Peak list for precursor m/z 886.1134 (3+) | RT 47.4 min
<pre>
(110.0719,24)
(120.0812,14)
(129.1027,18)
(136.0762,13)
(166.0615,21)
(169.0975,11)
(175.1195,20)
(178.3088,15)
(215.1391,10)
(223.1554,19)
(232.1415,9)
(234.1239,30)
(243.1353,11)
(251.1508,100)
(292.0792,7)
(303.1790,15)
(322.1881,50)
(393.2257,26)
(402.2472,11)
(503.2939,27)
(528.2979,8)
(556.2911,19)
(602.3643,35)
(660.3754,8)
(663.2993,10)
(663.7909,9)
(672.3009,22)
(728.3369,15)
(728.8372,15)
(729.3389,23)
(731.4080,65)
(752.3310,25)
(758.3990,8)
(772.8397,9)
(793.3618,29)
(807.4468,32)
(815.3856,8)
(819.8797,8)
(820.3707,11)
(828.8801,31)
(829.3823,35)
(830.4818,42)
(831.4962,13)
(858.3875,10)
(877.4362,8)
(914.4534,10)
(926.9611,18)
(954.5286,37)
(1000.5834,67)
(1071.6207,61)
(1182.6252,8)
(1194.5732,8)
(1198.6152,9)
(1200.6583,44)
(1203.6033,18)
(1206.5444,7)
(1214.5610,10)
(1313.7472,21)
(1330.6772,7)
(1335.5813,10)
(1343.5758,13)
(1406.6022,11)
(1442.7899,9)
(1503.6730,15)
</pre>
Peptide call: LHAAYGDKDNEELEALGVEVTVAGR, probability 0.98
PTMs: none
Theoretical neutral mass: 2655.3140 Da
Precursor error: +1.6 ppm
Backbone bonds with an ion: 18 of 24
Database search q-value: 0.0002
Observed mass: 2655.318 Da
Stretches of unproven order: L1-H2, G6-D7, K8-E11, L16-G17
Fragment matches: imm(H) = 110.0719; imm(Y) = 136.0762; y1 = 175.1195; int EL-CO = 215.1391; a2 = 223.1554; y2 = 232.1415; int EL = 243.1353; b2 = 251.1508; y3 = 303.1790; b3 = 322.1881; b4 = 393.2257; y4 = 402.2472; y5 = 503.2939; a5 = 528.2979; b5 = 556.2911; y6 = 602.3643; b12-H2O(2+) = 663.2993; b12-NH3(2+) = 663.7909; b12(2+) = 672.3009; b7 = 728.3369; b13(2+) = 728.8372; b13(2+) M+1 = 729.3389; y7 = 731.4080; b14(2+) = 793.3618; b15-H2O(2+) = 819.8797; b15-NH3(2+) = 820.3707; b15(2+) = 828.8801; b15(2+) M+1 = 829.3823; y8 = 830.4818; y10 = 1000.5834; y11 = 1071.6207; y12 = 1200.6583; y23(2+) = 1203.6033; y13 = 1313.7472; y14 = 1442.7899

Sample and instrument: Digestion protease: trypsin. Fragmentation was carried out by HCD, with Orbitrap Fusion Lumos as the instrument.